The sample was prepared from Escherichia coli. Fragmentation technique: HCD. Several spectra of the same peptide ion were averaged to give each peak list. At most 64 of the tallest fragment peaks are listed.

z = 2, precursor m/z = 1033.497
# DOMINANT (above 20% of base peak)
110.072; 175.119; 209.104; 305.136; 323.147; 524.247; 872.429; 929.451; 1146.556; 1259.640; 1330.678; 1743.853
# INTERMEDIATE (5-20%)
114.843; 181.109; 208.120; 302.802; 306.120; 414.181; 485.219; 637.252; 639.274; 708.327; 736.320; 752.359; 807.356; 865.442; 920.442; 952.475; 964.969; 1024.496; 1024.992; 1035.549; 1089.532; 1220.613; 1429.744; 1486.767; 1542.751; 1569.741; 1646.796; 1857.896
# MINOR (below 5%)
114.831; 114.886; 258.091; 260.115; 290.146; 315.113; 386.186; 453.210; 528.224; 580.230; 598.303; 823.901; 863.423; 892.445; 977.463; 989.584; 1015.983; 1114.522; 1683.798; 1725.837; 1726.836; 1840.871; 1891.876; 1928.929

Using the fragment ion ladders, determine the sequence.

Precursor neutral mass is 2064.979 Da (m/z 1033.497, charge state 2+).

Starting from water plus a proton (19.018), the y series reads from the C-terminus:
y1 175.119: +156.101 = R
y2 290.146: +115.027 = D
y3 453.210: +163.064 = Y
y4 524.247: +71.037 = A
y5 639.274: +115.027 = D
y6 752.359: +113.085 = L/I
y7 865.442: +113.083 = L/I
y8 952.475: +87.033 = S
y9 1089.532: +137.057 = H
y10 1146.556: +57.024 = G
y11 1259.640: +113.084 = L/I
y12 1330.678: +71.038 = A
y13 1429.744: +99.066 = V
y14 1486.767: +57.023 = G
y(n) 1646.796: +160.029 = a gap (could be C + G, in either order)
y(n) 1743.853: +97.057 = P
y(n) 1857.896: +114.043 = N
y(n) 1928.929: +71.033 = A
Difference between MH+ and the last y ion: 137.06 = H

b-ion series, N-terminus onward, starting at 1.007 (a proton):
b2 209.104: +208.097 = a gap (could be A + H, in either order)
b3 323.147: +114.043 = N
b5 580.230: +257.083 = a gap (could be E + Q, in either order)
b6 637.252: +57.022 = G
b7 736.320: +99.068 = V
b8 807.356: +71.036 = A
b9 920.442: +113.086 = L/I
b10 977.463: +57.021 = G
b11 1114.522: +137.059 = H
b(n) 1542.751: +428.229 = a gap that this step does not resolve
b(n) 1891.876: +349.125 = a gap (could be W + Y, in either order)
How far from the last b ion to MH+ minus water? 156.10 = R

Reading, N- to C-terminus: HANP<160.029>GVALGHSLLDAYDR (unresolved stretches are given as masses). Each L may be isoleucine.

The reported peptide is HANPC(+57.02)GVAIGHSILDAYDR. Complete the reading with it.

- C(+57.02): calculated 160.031, observed 160.029
Calculated mass 2064.980 Da; observed 2064.979 Da.

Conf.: 99%
Marked peaks: y1 (175.119), y2 (290.146), y3 (453.210), y4 (524.247), y5 (639.274), y6 (752.359), y7 (865.442), y8 (952.475), y9 (1089.532), y10 (1146.556), y11 (1259.640), y12 (1330.678), y13 (1429.744), y14 (1486.767), y15 (1646.796), y15++ (823.901), y16 (1743.853), y16++ (872.429), y17 (1857.896), y17++ (929.451), y18 (1928.929), y18++ (964.969), b2 (209.104), b3 (323.147), b5 (580.230), b6 (637.252), b7 (736.320), b8 (807.356), b9 (920.442), b10 (977.463), b11 (1114.522), b15 (1542.751), b18 (1891.876), y16-H2O (1725.837), y16-NH3 (1726.836), y16-H2O++ (863.423), y17-NH3 (1840.871), b3-H2O (305.136), b3-NH3 (306.120), a2 (181.109), a7 (708.327), a9 (892.445), p-H2O++ (1024.496), p-NH3++ (1024.992), int(PC(+57.02)) (258.091), int(PC(+57.02)G) (315.113), int(PC(+57.02)GV) (414.181), int(PC(+57.02)GVA) (485.219), int(PC(+57.02)GVAI) (598.303), imm H (110.072)